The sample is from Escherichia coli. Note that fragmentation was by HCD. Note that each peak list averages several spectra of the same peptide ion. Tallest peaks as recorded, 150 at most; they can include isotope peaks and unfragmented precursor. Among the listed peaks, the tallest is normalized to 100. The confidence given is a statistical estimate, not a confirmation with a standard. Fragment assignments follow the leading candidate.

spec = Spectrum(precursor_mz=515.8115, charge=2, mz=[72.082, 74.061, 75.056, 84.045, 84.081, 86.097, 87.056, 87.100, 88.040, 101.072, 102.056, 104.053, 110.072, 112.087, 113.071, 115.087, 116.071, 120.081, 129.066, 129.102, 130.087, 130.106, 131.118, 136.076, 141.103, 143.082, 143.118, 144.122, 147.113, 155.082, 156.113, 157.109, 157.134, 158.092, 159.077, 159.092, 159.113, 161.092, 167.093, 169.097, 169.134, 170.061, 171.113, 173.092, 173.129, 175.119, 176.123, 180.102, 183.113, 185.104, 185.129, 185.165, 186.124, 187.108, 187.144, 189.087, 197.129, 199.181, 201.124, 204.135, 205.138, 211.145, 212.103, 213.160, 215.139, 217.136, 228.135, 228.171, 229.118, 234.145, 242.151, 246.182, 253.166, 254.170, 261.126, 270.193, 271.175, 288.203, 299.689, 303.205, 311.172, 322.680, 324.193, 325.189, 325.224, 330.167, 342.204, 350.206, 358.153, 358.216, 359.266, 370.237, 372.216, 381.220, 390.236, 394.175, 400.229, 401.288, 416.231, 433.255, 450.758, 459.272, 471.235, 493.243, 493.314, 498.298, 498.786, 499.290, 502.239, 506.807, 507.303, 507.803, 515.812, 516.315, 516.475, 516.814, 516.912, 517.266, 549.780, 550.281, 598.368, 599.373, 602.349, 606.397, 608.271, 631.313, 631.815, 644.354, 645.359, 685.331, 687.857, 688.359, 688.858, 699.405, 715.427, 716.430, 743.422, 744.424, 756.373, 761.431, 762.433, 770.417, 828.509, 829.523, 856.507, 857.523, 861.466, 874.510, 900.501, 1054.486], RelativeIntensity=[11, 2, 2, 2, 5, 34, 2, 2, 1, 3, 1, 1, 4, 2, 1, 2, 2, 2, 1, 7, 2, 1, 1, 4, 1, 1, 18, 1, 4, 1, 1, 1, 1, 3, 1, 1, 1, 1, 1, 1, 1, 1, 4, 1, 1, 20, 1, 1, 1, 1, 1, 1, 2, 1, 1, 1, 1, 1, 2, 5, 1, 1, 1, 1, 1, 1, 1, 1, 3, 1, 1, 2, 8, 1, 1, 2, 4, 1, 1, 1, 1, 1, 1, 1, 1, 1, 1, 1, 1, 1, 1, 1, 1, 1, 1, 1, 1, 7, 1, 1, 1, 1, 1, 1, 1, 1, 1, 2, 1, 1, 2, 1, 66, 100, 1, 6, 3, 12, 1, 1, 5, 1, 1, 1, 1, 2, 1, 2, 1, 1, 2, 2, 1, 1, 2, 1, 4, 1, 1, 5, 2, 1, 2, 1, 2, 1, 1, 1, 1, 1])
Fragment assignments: 175.119: y1+ +R; 288.203: y2+ +I; 598.368: y5+ +PNV; 299.689: y5++; 761.431: y6+ +Y; 381.220: y6++; 459.272: y7++ +R; 270.193: b2+ +LR; 433.255: b3+ +Y; 644.354: b5+ +PN; 322.680: b5++; 743.422: b6+ +V; 372.216: b6++; 856.507: b7+ +I; 157.109: y1-H2O+; 158.092: y1-NH3+; 271.175: y2-NH3+; 900.501: y7-NH3+; 450.758: y7-NH3++; 253.166: b2-NH3+; 416.231: b3-NH3+; 715.427: a6+; 828.509: a7+; 506.807: precursor-H2O++; 507.303: precursor-NH3++; 515.812: precursor++; 185.165: int. VI-CO; 212.103: int. PN; 213.160: int. VI; 261.126: int. YP; 311.172: int. PNV; 72.082: immonium V; 86.097: immonium L/I; 87.056: immonium N; 112.087: immonium R-NH3; 136.076: immonium Y; 87.100: immonium L/I isotope; 176.123: y1+ isotope; 254.170: b2-NH3+ isotope; 507.803: precursor-NH3++ isotope; 599.373: y5+ isotope; 645.359: b5+ isotope; 716.430: a6+ isotope; 744.424: b6+ isotope; 762.433: y6+ isotope; 829.523: a7+ isotope; 857.523: b7+ isotope
Proposed peptide: LRYPNVIR
ID confidence: 0.99
Molecular formula: C47H79N15O11
Order taken from the database: P4-N5